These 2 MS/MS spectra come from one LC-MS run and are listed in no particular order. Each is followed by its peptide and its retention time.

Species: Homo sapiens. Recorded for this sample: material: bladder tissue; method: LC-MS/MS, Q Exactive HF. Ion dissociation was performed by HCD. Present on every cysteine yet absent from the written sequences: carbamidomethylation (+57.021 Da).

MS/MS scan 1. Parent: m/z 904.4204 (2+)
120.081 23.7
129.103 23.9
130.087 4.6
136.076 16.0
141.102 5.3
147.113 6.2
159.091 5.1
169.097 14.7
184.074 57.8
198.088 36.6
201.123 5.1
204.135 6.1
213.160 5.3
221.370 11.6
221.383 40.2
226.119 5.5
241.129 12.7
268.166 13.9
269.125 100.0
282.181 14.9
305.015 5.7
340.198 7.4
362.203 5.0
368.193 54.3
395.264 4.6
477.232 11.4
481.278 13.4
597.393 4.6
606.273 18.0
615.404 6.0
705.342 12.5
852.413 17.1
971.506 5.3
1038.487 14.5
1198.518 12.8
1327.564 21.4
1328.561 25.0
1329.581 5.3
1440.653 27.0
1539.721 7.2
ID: [Carbamyl]-GPAVIECWFVEDASGK
Chance of being right: 0.99
Peak assignments: 120.08 is imm F; 129.10 is y1-H2O; 130.09 is y1-NH3; 141.10 is PA-CO internal; 147.11 is y1; 159.09 is imm W; 169.10 is PA internal; 198.09 is b2; 204.14 is y2; 213.16 is VI internal; 241.13 is a3; 268.17 is PAV internal; 269.13 is b3; 340.20 is a4; 362.20 is y4; 368.19 is b4; 477.23 is y5; 481.28 is b5; 606.27 is y6; 705.34 is y7; 852.41 is y8; 1038.49 is y9; 1198.52 is y10; 1327.56 is y11; 1328.56 is y11 M+1; 1440.65 is y12; 1539.72 is y13
RT (min): 106.9

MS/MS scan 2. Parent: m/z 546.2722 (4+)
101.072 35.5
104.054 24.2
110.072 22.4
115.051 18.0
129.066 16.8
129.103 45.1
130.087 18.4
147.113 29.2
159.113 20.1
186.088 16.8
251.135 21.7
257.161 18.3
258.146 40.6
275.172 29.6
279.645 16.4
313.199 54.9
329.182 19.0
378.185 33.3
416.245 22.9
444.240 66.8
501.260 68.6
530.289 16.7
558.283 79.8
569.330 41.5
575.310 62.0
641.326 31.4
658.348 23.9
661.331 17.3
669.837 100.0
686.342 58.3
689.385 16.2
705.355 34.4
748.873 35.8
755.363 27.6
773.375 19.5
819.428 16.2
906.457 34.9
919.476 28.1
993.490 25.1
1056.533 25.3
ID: RGVMGGQSAGPQHTEAETIQK
Chance of being right: 0.99
Peak assignments: 101.07 is imm Q; 104.05 is imm M; 110.07 is imm H; 115.05 is GG internal; 129.07 is AG internal; 129.10 is y1-H2O; 130.09 is y1-NH3; 147.11 is y1; 186.09 is GQ internal; 251.14 is b5²⁺; 257.16 is y2-H2O; 258.15 is y2-NH3; 275.17 is y2; 279.65 is b6²⁺; 313.20 is b3; 378.19 is b8-H2O²⁺; 416.25 is a4; 444.24 is b4; 501.26 is b5; 530.29 is a6; 558.28 is b6; 641.33 is y11²⁺; 658.35 is a7; 669.84 is y12²⁺; 686.34 is b7; 689.39 is y6; 705.36 is y13²⁺; 748.87 is y14²⁺; 755.36 is b8-H2O; 773.38 is b8; 919.48 is y8; 1056.53 is y9
RT (min): 31.4